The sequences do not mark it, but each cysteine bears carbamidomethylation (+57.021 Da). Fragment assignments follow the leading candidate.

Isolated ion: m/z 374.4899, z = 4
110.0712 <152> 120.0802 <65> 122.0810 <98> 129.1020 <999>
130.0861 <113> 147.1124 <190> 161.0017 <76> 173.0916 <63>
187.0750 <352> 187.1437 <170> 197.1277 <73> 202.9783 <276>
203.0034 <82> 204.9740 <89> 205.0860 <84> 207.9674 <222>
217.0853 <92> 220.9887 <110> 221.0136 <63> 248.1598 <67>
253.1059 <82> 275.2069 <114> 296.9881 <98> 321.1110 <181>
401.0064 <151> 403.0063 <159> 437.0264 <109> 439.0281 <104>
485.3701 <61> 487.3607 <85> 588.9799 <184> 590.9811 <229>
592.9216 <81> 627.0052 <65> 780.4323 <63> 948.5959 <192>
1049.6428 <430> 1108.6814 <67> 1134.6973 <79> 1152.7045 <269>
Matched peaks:
147.11 y1
275.21 y2
487.36 y4
1152.70 y10
129.10 y1-H2O
130.09 y1-NH3
1134.70 y10-H2O
110.07 imm(H)
Proposed sequence: KTIHAELSKLVKK, probability 0.90
Theoretical neutral mass: 1493.9293 Da | Precursor mass error: +0.8 ppm | Cleavages seen: 4 of 12 | Protein match: Peptidyl-prolyl cis-trans isomerase FKBP8 (FKBP8, Q14318) | Residues: 340-352 | Protein's organism: Homo sapiens | Measured neutral mass: 1493.930 Da

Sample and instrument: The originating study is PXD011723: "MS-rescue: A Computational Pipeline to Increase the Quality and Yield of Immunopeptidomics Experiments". The sample analysed here came from Homo sapiens. Experimental condition: strain: Jurkat; material: cells; health: T-cell acute lymphoblastic leukemia; treatment: lysis with sodium deoxycholate; dose: 0.25% (w/v); extract: HLA class I immunoprecipitation (W6/32); fraction: pooled odd fractions. Undigested sample; no protease applied. The instrument was Orbitrap Fusion Lumos.